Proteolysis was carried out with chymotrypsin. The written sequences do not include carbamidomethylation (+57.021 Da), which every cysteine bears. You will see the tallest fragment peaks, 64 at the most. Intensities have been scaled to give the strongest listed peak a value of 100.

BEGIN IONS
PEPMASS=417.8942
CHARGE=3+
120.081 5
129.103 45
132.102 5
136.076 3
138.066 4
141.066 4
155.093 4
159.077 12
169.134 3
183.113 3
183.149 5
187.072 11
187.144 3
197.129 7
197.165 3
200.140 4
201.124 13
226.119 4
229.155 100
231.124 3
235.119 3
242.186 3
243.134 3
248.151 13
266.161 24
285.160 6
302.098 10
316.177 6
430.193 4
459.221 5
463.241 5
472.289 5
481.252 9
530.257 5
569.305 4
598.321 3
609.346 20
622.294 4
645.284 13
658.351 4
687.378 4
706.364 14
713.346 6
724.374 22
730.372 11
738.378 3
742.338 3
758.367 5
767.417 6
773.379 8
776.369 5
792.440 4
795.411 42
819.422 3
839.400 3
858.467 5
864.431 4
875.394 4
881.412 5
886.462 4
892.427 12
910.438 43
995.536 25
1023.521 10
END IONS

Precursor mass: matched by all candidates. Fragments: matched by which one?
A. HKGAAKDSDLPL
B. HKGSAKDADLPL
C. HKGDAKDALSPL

Pick B, HKGSAKDADLPL.

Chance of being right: 99%
Peaks accounted for:
- y1, 132.102
- internal SA-18, 141.066
- internal SA, 159.077
- internal DA, 187.072
- internal AK, 200.140
- y2, 229.155
- b2-18, 248.151
- b2, 266.161
- internal DAD, 302.098
- internal KDAD, 430.193
- b5-18, 463.241
- b5, 481.252
- b6, 609.346
- b7-18, 706.364
- b7, 724.374
- a8, 767.417
- b8, 795.411
- b9-18, 892.427
- b9, 910.438
- b10, 1023.521